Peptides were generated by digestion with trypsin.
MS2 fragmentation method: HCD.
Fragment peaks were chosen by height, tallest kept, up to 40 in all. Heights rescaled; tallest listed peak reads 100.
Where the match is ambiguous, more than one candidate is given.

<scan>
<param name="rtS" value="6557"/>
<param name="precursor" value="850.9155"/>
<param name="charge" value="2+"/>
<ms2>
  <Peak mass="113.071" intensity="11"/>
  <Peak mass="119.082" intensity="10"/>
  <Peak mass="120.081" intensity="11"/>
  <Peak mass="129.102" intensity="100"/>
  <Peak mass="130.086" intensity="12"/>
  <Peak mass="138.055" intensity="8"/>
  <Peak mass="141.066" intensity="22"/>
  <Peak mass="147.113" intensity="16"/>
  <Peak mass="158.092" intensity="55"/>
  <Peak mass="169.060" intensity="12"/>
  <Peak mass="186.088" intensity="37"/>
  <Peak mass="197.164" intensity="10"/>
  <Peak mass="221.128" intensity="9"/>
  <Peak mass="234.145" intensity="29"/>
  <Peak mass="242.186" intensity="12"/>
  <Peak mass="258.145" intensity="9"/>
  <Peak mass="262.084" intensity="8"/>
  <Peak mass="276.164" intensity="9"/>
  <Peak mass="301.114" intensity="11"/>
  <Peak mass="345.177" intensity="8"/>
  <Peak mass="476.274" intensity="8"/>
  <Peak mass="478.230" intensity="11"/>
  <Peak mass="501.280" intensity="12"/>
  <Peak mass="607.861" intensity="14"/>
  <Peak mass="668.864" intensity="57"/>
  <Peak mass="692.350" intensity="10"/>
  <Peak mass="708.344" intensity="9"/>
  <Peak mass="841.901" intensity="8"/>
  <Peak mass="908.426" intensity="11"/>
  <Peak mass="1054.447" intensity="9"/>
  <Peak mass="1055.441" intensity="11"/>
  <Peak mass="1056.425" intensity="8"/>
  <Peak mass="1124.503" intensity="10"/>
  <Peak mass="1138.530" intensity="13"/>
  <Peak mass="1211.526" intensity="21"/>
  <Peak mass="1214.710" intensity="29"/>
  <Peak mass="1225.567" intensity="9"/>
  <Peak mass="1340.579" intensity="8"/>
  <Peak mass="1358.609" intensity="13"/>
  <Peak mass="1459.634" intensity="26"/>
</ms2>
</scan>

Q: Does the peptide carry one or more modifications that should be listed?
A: None.

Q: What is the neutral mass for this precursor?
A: (m/z − 1.00728) × 2 = 1699.816 Da.

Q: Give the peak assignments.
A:
147.113,y1 +K
234.145,y2 +S
476.274,y4 +LE
692.350,y6 +SE
908.426,y8 +SE
1124.503,y10 +TD
1211.526,y11 +S
1358.609,y12 +F
1459.634,y13 +T
242.186,b2 +KI
1225.567,b11
129.102,y1-18
130.086,y1-17
345.177,y3-18
1340.579,y12-18
841.901,precursor-18^2
120.081,immonium F

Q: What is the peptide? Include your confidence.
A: KITFSTDSESELESK
Match confidence: very high
Also possible: none in contention

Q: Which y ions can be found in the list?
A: y1, y2, y4, y6, y8, y10, y11, y12 and y13.

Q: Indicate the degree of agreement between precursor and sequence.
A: The deviation from the calculated m/z of 850.9149 is +0.7 ppm.

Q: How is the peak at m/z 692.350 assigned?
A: The ion y6 gives the peak at m/z 692.350; it corresponds to the last 6 residues (SELESK), charge 1+.

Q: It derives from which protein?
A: Cylicin-1 (CYLC1, P35663), residues 402 to 416.